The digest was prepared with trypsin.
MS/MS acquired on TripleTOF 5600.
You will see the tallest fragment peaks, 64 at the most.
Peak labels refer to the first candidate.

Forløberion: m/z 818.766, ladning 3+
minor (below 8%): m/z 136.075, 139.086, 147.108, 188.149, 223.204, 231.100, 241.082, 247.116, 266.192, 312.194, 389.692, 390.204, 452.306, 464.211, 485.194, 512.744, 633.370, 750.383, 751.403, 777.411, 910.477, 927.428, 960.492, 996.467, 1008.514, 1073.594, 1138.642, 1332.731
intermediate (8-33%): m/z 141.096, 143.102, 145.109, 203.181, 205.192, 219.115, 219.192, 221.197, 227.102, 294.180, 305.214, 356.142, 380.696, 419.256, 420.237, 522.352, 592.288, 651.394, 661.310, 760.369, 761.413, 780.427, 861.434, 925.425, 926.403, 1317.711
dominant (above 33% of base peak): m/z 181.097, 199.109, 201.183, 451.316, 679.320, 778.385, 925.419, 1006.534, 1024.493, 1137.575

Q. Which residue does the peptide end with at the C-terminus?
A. Lysine [K].

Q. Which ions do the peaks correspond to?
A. 451.316 [y1], 522.352 [y2], 651.394 [y3], 780.427 [y4], 1006.534 [y6], 1317.711 [y9], 420.237 [b1], 592.288 [b3], 679.320 [b4], 778.385 [b5], 925.425 [b6], 1024.493 [b7], 1137.575 [b8], 661.310 [b4-H2O], 760.369 [b5-H2O], 960.492 [b7-CH4SO], 181.097 [int(PT-H2O)], 199.109 [int(PT)], 227.102 [int(PE)], 356.142 [int(PEE)]

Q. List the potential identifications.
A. (itraq8)-DGDSVM(ox)VLPTIPEEEAK(itraq8) [very high, 99%]

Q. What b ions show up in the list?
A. b1, b3, b4, b5, b6, b7 and b8.

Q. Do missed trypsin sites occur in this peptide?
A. Zero missed sites.

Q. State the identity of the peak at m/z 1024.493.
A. The m/z 1024.493 peak is b7, meaning the first 7 residues (DGDSVMV), charge 1+.